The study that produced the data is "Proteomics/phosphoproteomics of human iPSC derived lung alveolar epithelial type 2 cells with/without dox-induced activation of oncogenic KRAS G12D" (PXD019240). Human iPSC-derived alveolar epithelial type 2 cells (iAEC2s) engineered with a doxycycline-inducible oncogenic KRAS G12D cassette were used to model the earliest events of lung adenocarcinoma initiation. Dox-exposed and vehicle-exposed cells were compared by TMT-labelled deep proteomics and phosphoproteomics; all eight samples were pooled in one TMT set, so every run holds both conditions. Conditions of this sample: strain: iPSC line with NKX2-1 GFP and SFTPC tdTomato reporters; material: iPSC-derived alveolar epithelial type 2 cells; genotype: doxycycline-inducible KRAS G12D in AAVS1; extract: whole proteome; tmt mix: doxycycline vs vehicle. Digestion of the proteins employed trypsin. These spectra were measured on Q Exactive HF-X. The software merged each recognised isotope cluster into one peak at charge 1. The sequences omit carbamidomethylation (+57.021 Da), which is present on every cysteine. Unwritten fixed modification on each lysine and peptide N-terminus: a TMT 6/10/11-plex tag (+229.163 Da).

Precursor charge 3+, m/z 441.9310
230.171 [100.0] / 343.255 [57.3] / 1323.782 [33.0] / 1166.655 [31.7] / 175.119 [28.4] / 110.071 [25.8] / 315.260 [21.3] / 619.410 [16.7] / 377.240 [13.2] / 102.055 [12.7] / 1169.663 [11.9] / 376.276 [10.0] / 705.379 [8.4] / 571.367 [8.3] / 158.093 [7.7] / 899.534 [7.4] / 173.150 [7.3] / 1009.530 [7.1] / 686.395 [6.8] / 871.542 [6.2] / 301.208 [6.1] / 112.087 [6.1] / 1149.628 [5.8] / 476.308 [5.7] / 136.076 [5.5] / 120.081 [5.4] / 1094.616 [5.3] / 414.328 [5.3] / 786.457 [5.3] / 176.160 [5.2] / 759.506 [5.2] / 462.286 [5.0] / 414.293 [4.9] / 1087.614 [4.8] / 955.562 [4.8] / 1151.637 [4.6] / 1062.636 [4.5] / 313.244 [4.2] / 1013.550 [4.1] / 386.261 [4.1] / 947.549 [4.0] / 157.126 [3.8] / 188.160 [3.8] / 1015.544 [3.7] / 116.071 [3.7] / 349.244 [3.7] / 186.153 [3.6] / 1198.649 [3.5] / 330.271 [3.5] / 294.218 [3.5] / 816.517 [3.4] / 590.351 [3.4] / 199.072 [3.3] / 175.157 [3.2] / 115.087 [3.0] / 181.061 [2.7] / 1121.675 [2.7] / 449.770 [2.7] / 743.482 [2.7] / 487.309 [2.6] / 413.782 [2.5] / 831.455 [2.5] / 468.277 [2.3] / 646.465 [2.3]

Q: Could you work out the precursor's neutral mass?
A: M = (m/z − 1.00728) × 3 = 1322.771 Da.

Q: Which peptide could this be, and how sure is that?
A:
1. FVNDKSR (very strong, 99%)

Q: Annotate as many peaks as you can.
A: y1 at 175.12, y3 at 619.41, y6 at 947.55, b1 at 377.24, b2 at 476.31, b3 at 590.35, b4 at 705.38, b5 at 1062.64, y1-NH3 at 158.09, y5-NH3 at 831.46, a1 at 349.24, precursor at 1323.78, imm(R-NH3) at 112.09, imm(F) at 120.08, intact tag at 230.17

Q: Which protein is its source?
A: DnaJ homolog subfamily C member 11 (DNAJC11, Q9NVH1), residues 472 to 478.